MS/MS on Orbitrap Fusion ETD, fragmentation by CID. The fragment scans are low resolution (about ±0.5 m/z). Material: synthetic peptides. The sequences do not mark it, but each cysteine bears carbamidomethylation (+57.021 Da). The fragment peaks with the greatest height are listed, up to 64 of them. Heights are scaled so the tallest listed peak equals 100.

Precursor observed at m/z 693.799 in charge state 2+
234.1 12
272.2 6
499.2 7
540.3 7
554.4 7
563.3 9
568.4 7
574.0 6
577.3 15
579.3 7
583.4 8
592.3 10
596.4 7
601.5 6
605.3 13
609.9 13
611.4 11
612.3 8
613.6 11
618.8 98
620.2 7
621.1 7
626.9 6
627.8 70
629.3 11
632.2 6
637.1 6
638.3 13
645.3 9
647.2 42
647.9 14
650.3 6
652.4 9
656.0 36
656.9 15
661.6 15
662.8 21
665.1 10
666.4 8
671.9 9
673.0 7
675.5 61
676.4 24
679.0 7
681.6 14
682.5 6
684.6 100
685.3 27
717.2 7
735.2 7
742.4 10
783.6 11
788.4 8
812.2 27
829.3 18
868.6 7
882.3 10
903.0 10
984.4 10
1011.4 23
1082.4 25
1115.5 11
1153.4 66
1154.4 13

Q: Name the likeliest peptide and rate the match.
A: FGTYEHFEAATGG (0.99)

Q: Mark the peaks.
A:
mz,ion
234.1,y3
577.3,b10++
611.4,y12-H2O++
620.2,y12++
627.8,b11++
652.4,y7
684.6,precursor-H2O++
717.2,b6-H2O
735.2,b6
882.3,b7
1011.4,b8
1082.4,b9
1153.4,b10
1154.4,b10 isotope

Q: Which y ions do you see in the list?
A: y3, y7 and y12.